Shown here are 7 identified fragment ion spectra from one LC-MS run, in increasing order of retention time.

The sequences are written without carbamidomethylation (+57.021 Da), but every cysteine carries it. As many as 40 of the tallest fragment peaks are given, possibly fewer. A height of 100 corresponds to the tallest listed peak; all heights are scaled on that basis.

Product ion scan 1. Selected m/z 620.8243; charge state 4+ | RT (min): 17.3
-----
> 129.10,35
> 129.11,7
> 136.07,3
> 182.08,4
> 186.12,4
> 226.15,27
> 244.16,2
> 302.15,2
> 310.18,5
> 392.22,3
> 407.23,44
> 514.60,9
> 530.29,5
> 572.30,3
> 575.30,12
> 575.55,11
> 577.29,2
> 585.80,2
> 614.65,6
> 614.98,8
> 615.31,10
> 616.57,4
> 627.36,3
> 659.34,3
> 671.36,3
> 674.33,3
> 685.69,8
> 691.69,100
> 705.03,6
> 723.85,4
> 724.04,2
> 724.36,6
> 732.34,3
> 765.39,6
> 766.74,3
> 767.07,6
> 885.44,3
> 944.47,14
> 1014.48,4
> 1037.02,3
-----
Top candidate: GKGSMRDKAKEEELRKGGDPKY at M+1
Confidence: high
Could also be: n/a
Explained intensity: 56%
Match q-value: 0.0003
Ion assignments:
m/z 310.18: y2
m/z 407.23: y3
m/z 765.39: y20^3+
m/z 186.12: b2
m/z 732.34: b7
m/z 530.29: b10^2+
m/z 659.34: b12^2+
m/z 723.85: b13^2+
m/z 1037.02: b19^2+
m/z 691.69: b19^3+
m/z 724.04: b20^3+
m/z 766.74: b21^3+
m/z 585.80: b11-H2O^2+
m/z 226.15: int(PK)
m/z 767.07: b21^3+ isotope

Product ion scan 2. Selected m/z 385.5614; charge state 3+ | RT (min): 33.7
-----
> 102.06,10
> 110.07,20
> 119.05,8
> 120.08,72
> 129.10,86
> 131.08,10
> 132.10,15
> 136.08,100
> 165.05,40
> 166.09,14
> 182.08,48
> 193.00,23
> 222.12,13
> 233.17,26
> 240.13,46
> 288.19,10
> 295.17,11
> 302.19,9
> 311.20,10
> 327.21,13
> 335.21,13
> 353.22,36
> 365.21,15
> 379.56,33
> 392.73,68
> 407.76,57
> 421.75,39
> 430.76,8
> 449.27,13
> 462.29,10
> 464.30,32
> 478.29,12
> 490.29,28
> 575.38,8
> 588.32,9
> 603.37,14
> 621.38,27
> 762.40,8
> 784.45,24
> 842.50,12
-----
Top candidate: EKIPVRHLY
Confidence: very high
Could also be: n/a
Explained intensity: 51%
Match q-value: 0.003
Ion assignments:
m/z 182.08: y1
m/z 295.17: y2
m/z 588.32: y4
m/z 784.45: y6
m/z 392.73: y6^2+
m/z 449.27: y7^2+
m/z 430.76: b7^2+
m/z 240.13: b2-H2O
m/z 353.22: b3-H2O
m/z 842.50: b7-H2O
m/z 421.75: b7-H2O^2+
m/z 478.29: b8-H2O^2+
m/z 102.06: a1
m/z 379.56: parent-H2O^3+
m/z 490.29: int(PVRH)
m/z 603.37: int(PVRHL)
m/z 110.07: imm H
m/z 136.08: imm Y

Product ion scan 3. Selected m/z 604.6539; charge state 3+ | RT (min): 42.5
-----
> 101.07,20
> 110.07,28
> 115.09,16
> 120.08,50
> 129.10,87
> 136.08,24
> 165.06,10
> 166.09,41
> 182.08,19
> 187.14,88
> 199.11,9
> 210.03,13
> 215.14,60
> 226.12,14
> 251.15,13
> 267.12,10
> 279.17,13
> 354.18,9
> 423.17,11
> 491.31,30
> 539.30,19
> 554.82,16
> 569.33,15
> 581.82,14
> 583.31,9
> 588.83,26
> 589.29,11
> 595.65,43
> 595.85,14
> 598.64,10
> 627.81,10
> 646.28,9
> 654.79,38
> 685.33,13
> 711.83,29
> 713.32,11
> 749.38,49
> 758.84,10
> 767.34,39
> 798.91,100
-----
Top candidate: TLVKDRNVATPRDYY at M+1
Confidence: high
Could also be: n/a
Explained intensity: 38%
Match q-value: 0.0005
Ion assignments:
m/z 182.08: y1
m/z 713.32: y5
m/z 627.81: y10^2+
m/z 685.33: y11^2+
m/z 749.38: y12^2+
m/z 798.91: y13^2+
m/z 215.14: b2
m/z 279.17: b5^2+
m/z 187.14: a2
m/z 598.64: parent-NH3^3+
m/z 136.08: imm Y

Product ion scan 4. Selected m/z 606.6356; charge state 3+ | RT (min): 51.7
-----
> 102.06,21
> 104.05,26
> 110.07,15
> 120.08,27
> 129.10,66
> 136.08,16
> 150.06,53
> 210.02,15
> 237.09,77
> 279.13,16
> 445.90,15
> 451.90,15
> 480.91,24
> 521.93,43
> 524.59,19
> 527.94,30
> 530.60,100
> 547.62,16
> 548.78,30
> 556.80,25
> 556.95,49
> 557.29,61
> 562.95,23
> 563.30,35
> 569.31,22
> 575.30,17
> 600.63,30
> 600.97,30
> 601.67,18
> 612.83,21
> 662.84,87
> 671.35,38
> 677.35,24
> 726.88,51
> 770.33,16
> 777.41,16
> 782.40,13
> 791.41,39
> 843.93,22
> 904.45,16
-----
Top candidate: LDERTPRLMPDKESM
Confidence: high
Could also be: n/a
Explained intensity: 41%
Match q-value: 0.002
Ion assignments:
m/z 150.06: y1
m/z 237.09: y2
m/z 530.60: y13^3+
m/z 556.80: b9^2+
m/z 662.84: b11^2+
m/z 726.88: b12^2+
m/z 791.41: b13^2+
m/z 782.40: b13-H2O^2+
m/z 600.63: parent-H2O^3+
m/z 102.06: imm E
m/z 104.05: imm M

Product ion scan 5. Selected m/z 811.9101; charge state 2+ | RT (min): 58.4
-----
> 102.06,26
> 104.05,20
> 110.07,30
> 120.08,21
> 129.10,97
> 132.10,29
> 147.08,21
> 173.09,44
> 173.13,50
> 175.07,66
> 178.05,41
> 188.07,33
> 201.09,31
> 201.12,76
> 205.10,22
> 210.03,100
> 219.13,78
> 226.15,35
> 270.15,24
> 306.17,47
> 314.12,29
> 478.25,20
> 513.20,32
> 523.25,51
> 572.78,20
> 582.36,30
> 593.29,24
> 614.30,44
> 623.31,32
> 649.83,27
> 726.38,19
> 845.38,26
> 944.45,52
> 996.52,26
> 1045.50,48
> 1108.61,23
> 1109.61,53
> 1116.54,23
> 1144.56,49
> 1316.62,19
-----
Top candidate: ISPKGVSCSEVTASSL at M+1
Confidence: very high
Could also be: n/a
Explained intensity: 41%
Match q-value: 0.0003
Ion assignments:
m/z 132.10: y1
m/z 219.13: y2
m/z 306.17: y3
m/z 478.25: y5
m/z 201.12: b2
m/z 582.36: b6
m/z 1045.50: b10
m/z 523.25: b10^2+
m/z 1144.56: b11
m/z 572.78: b11^2+
m/z 623.31: b12^2+
m/z 614.30: b12-H2O^2+
m/z 649.83: b13-H2O^2+
m/z 173.13: a2
m/z 102.06: imm E

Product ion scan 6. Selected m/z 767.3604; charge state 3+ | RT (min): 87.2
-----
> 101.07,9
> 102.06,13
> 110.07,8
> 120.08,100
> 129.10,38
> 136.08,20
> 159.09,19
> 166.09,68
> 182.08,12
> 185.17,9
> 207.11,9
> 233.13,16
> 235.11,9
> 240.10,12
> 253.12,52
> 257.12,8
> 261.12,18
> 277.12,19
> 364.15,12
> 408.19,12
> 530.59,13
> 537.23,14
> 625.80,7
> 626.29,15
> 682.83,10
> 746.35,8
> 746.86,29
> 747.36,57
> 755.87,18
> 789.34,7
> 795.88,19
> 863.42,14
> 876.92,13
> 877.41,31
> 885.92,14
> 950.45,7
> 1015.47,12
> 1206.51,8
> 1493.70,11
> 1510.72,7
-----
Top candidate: QQVDTSTRTHNLEPYFESF at M+1
Confidence: high
Could also be: n/a
Explained intensity: 83%
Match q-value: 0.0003
Ion assignments:
m/z 166.09: y1
m/z 253.12: y2
m/z 789.34: y6
m/z 257.12: b2
m/z 1510.72: b13
m/z 755.87: b13^2+
m/z 885.92: b15^2+
m/z 235.11: y2-H2O
m/z 364.15: y3-H2O
m/z 240.10: b2-NH3
m/z 625.80: b11-H2O^2+
m/z 626.29: b11-NH3^2+
m/z 682.83: b12-NH3^2+
m/z 1493.70: b13-NH3
m/z 746.86: b13-H2O^2+
m/z 747.36: b13-NH3^2+
m/z 795.88: b14-NH3^2+
m/z 876.92: b15-H2O^2+
m/z 877.41: b15-NH3^2+
m/z 950.45: b16-H2O^2+
m/z 1015.47: b17-NH3^2+
m/z 101.07: a1
m/z 233.13: int(PY-CO)
m/z 261.12: int(PY)
m/z 277.12: int(FE)
m/z 408.19: int(PYF)
m/z 537.23: int(EPYF)
m/z 102.06: imm E
m/z 110.07: imm H
m/z 120.08: imm F
m/z 136.08: imm Y

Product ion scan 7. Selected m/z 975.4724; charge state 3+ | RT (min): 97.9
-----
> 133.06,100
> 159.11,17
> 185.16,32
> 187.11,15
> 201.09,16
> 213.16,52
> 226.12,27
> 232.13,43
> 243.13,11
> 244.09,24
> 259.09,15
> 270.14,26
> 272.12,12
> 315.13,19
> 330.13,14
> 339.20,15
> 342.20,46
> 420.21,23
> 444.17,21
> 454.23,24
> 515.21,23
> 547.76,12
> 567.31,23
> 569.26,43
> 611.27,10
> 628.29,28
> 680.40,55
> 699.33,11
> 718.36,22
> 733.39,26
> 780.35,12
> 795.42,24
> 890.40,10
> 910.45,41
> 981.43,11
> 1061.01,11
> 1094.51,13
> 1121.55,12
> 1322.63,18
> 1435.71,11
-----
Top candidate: LVEPQIDDPNSNLEEAINEAEAITSVN
Confidence: high
Could also be: n/a
Explained intensity: 78%
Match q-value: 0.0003
Ion assignments:
m/z 133.06: y1
m/z 232.13: y2
m/z 420.21: y4
m/z 213.16: b2
m/z 342.20: b3
m/z 567.31: b5
m/z 680.40: b6
m/z 795.42: b7
m/z 910.45: b8
m/z 1121.55: b10
m/z 1322.63: b12
m/z 1435.71: b13
m/z 185.16: a2
m/z 159.11: int(SV-CO)
m/z 187.11: int(SV)
m/z 201.09: int(EA)
m/z 226.12: int(PQ)
m/z 243.13: int(LE)
m/z 244.09: int(NE)
m/z 259.09: int(EE)
m/z 272.12: int(AEA)
m/z 315.13: int(NEA)
m/z 330.13: int(EEA)
m/z 339.20: int(PQI)
m/z 444.17: int(NEAE)
m/z 454.23: int(VEPQ)
m/z 569.26: int(PQIDD)

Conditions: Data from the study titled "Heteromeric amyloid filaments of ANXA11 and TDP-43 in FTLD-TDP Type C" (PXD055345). The sample was obtained from Homo sapiens. The sample: material: prefrontal cortex, sarkosyl-insoluble filament extract; clinical group: FTLD-TDP type C; extract: sarkosyl-insoluble, chymotrypsin digest; fraction: 3. Proteins were digested with chymotrypsin. Acquisition: HCD on Q Exactive Plus.